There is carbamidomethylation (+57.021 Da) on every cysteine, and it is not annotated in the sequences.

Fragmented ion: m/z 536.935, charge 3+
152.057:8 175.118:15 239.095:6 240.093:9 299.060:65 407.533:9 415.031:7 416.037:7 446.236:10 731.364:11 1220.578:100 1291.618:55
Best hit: FGIAPGYRWDGVDR [90%]
Molecular formula: C74H105N21O20
Backbone bonds with an ion: 5 of 13
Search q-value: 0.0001
From protein: BUD13 homolog (bud-13, P30640)
Residues: 415-428
Measured neutral mass: 1607.783 Da
Peak assignments:
b11: 1220.578
y11: 1291.618
y1: 175.118
y13++: 731.364
y4: 446.236

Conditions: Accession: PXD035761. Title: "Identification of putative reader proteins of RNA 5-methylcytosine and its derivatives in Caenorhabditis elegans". Source species: Caenorhabditis elegans. Recorded for this sample: material: whole worm lysate, RNA bait pulldown; time: gravid adult; medium: NGM plates with E. coli HB101. The protease here was trypsin. The instrument was Q Exactive. Fragment peaks have been charge-reduced to 1+ wherever their charge could be determined.